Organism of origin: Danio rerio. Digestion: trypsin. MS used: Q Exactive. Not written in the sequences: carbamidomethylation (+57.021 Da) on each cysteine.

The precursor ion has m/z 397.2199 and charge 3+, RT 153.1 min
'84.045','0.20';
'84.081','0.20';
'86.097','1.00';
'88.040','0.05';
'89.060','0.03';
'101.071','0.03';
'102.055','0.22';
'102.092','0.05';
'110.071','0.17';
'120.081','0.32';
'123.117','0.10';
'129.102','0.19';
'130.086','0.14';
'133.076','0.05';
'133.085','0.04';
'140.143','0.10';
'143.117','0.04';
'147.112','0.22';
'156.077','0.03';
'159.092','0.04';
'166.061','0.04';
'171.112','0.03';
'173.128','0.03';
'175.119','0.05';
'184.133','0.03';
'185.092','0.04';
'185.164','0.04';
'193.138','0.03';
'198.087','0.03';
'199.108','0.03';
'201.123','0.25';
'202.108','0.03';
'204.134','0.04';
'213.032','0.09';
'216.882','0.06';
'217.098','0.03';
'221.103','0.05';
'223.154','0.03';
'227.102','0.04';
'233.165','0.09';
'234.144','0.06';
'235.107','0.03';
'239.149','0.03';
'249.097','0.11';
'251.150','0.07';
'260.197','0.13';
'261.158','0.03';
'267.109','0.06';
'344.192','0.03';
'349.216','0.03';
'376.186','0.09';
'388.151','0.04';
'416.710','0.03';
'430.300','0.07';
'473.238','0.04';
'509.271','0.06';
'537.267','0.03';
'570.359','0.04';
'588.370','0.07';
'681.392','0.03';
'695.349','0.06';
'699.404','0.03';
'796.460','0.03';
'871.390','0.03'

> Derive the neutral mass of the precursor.
M = (m/z − 1.00728) × 3 = 1188.638 Da.

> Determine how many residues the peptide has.
A total of 11 residues.

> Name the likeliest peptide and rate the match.
IFDPEGTGILK
Match confidence: 99%

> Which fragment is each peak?
immonium E-H2O = 84.045; immonium K-NH3 = 84.081; immonium L/I = 86.097; immonium D = 88.040; immonium E = 102.055; immonium F = 120.081; y1-H2O+ = 129.102; y1-NH3+ = 130.086; internal GI-CO = 143.117; y1+ = 147.112; internal GI = 171.112; internal PE-CO = 199.108; internal PE = 227.102; a2+ = 233.165; y2+ = 260.197; b2+ = 261.158; b3+ = 376.186; y4+ = 430.300; b4+ = 473.238; y6-H2O+ = 570.359; y6+ = 588.370; y7-H2O+ = 699.404; y8-H2O+ = 796.460